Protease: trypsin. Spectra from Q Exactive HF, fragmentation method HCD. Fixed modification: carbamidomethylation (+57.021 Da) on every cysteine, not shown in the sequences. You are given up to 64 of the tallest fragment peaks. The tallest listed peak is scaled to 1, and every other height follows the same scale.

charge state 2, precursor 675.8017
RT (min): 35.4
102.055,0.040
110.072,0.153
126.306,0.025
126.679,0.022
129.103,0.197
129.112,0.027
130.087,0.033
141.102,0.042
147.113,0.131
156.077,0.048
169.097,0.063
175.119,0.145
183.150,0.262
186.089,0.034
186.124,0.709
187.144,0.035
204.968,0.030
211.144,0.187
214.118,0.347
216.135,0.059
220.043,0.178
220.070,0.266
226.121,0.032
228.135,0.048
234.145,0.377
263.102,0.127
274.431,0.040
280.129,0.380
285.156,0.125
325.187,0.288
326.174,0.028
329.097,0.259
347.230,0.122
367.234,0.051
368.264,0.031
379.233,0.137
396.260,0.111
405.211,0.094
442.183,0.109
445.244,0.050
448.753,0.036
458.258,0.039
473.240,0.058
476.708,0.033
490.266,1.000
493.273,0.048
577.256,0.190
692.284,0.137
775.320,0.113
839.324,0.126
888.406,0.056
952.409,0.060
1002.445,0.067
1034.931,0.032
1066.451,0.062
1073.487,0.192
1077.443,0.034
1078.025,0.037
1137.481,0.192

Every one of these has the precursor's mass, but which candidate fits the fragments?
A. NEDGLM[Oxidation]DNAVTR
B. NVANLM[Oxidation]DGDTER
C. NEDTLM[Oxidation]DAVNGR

B
Number of matched b and y ions: 1 for A, 11 for B and 2 for C.

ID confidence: secure
Peak assignments: immonium E at 102.055 | immonium R at 129.112 | y1 at 175.119 | a2 at 186.124 | b2 at 214.118 | b3 at 285.156 | y3 at 405.211 | y8²⁺ at 476.708 | y5 at 577.256 | y6 at 692.284 | y7-CH4SO at 775.320 | y7 at 839.324 | y8-CH4SO at 888.406 | y8 at 952.409 | y9-CH4SO at 1002.445 | y9 at 1066.451 | y10-CH4SO at 1073.487 | y10 at 1137.481